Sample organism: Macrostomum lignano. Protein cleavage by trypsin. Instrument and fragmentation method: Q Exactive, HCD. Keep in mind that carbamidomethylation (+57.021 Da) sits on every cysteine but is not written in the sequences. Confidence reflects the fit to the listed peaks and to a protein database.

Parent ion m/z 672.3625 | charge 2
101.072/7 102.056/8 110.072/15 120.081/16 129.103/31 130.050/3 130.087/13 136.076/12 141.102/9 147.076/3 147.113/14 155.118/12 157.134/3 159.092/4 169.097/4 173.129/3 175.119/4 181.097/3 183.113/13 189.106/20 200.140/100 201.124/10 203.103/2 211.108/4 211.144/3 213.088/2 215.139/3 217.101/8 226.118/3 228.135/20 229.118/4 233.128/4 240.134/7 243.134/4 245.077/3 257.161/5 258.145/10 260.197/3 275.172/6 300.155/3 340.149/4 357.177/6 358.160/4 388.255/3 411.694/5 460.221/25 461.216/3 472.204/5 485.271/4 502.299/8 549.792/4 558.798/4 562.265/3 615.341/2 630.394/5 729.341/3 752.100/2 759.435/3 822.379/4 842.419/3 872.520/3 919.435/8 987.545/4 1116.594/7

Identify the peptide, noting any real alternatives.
{"NIEDLEKNLQK": "99%"}

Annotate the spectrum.
200.140: a2
129.103: y1-H2O
228.135: b2
147.113: y1
130.087: y1-NH3
201.124: internal DL-CO
258.145: y2-NH3
102.056: immonium E
502.299: y4
1116.594: y9
101.072: immonium Q
275.172: y2
357.177: b3
630.394: y5
257.161: y2-H2O
472.204: b4
243.134: internal IE
211.108: b2-NH3
340.149: b3-NH3
229.118: internal DL
549.792: y9-H2O^2+
485.271: y4-NH3
358.160: internal IED
987.545: y8
558.798: y9^2+
759.435: y6
215.139: internal IE-CO
872.520: y7
388.255: y3
245.077: internal ED
842.419: b7
615.341: y10^2+

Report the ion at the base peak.
You are looking at a2 at m/z 200.140, which corresponds to the first 2 residues (NI), charge 1+, minus CO.

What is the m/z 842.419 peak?
The annotation at m/z 842.419 is b7, which stands for the first 7 residues (NIEDLEK), charge 1+.

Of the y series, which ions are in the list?
y1, y2, y3, y4, y5, y6, y7, y8, y9 and y10.

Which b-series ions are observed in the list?
b2, b3, b4 and b7.